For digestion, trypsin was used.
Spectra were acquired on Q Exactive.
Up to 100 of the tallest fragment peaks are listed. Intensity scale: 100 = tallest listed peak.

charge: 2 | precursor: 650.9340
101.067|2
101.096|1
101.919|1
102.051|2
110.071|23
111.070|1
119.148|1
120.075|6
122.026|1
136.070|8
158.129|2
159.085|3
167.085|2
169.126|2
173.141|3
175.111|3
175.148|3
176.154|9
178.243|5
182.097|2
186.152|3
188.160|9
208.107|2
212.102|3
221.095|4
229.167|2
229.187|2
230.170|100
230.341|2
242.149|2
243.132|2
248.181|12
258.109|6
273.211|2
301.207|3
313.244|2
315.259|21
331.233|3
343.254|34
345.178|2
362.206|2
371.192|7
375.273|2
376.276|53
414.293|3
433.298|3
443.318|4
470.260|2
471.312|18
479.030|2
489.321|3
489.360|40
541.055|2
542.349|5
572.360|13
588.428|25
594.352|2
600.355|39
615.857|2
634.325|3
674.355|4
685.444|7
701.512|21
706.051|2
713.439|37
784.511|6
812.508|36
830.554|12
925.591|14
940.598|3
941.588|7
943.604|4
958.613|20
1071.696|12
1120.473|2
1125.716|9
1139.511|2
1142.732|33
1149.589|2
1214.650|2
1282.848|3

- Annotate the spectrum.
  376.28 [y(1) +K(+229.16)] | 489.36 [y(2) +L] | 588.43 [y(3) +V] | 701.51 [y(4) +L] | 830.55 [y(5) +E] | 958.61 [y(6) +Q] | 343.25 [b(1) +(+229.16)-L] | 471.31 [b(2) +Q] | 600.36 [b(3) +E] | 713.44 [b(4) +L] | 812.51 [b(5) +V] | 925.59 [b(6) +L] | 940.60 [y(6)-H2O] | 941.59 [y(6)-NH3] | 315.26 [a(1)] | 443.32 [a(2)] | 572.36 [a(3)] | 685.44 [a(4)] | 784.51 [a(5)] | 243.13 [internal EL] | 258.11 [internal QE] | 371.19 [internal QEL] | 470.26 [internal QELV] | 230.17 [whole tag]

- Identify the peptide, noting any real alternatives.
  (+229.16)-LQELVLK(+229.16) (confidence 99%)

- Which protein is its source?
  E3 ubiquitin-protein ligase HECTD1 (HECTD1, Q9ULT8), residues 2388 to 2394.

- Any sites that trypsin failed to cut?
  No site was missed.

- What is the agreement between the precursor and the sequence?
  The calculated m/z is 650.9339, so the error is +0.2 ppm.

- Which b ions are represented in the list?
  b1, b2, b3, b4, b5 and b6.